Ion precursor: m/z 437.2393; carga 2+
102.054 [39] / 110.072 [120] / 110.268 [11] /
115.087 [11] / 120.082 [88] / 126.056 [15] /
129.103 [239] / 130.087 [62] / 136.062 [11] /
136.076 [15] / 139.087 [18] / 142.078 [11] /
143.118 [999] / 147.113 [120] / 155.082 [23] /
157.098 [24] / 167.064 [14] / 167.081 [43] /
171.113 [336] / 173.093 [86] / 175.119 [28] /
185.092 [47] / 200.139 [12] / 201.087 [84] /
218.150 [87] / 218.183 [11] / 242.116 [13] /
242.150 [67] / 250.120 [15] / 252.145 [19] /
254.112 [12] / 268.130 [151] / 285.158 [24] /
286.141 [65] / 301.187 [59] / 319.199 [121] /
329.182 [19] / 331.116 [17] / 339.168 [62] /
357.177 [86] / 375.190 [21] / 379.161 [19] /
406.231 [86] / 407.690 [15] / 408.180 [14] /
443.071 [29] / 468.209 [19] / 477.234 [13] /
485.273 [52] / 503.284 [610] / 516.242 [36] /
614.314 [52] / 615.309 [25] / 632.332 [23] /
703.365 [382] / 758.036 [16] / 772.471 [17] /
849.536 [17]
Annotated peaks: 147.113 y_1, 218.150 y_2, 319.199 y_3, 406.231 y_4, 503.284 y_5, 252.145 y_5 2+, 632.332 y_6, 703.365 y_7, 171.113 b_2, 242.150 b_3, 129.103 y_1-H2O, 130.087 y_1-NH3, 200.139 y_2-H2O, 301.187 y_3-H2O, 485.273 y_5-H2O, 614.314 y_6-H2O, 143.118 a_2, 155.082 internal-TA-H2O, 157.098 internal-PS-CO, 167.081 internal-PS-H2O, 173.093 internal-TA, 185.092 internal-PS, 201.087 internal-AE, 268.130 internal-PST-H2O, 286.141 internal-PST, 357.177 internal-PSTA, 102.054 E immonium
Best hit: AVAEPSTAK
Confidence: 99%
Chemical formula: C37H64N10O14
Explained intensity: 84%
Cleavages seen: 7 of 8
Precursor neutral mass: 872.464 Da
Order taken from the database: A1-V2

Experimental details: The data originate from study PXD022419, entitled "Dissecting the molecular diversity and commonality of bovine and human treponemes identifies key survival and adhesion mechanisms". Experimental condition: organism: Treponema sp. T19; material: cell pellet. Digestion: trypsin. Acquisition was done on Q Exactive.